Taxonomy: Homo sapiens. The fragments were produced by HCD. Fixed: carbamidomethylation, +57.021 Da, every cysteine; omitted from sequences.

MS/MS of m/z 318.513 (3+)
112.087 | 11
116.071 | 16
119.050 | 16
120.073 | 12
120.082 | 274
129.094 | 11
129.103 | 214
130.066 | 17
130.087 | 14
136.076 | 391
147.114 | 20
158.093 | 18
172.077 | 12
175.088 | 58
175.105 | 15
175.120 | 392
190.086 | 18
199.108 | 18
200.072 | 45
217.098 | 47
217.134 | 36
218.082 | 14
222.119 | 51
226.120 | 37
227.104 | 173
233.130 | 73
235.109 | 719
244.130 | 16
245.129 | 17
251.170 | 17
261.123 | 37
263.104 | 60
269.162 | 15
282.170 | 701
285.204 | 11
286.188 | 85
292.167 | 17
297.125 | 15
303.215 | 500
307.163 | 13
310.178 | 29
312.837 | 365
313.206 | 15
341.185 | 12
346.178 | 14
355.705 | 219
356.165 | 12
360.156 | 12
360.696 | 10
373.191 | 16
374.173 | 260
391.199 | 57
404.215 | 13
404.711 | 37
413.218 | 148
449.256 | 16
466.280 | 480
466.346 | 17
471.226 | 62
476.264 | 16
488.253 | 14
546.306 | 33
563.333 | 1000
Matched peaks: 112.09 [immonium R-NH3], 120.08 [immonium F], 136.08 [immonium Y], 158.09 [y1-NH3], 175.12 [y1], 217.13 [internal-FP-CO], 226.12 [b2-H2O], 227.10 [b2-NH3], 233.13 [internal-PY-CO], 235.11 [internal-DF-CO], 244.13 [b2], 245.13 [internal-FP], 261.12 [internal-PY], 263.10 [internal-DF], 282.17 [y4^2+], 285.20 [y2-H2O], 286.19 [y2-NH3], 292.17 [internal-YK], 303.22 [y2], 312.84 [precursor-NH3^3+], 355.71 [y5^2+], 360.16 [internal-DFP], 373.19 [b3-H2O], 374.17 [b3-NH3], 391.20 [b3], 404.22 [y6-H2O^2+], 413.22 [y6^2+], 449.26 [y3-NH3], 466.28 [y3], 471.23 [b4-NH3], 488.25 [b4], 546.31 [y4-NH3], 563.33 [y4]
Possible identities:
#1 KDFPYKR - secure
Modifications: none
Intensity explained: 88%
Species: Homo sapiens
Neutral mass: 952.517 Da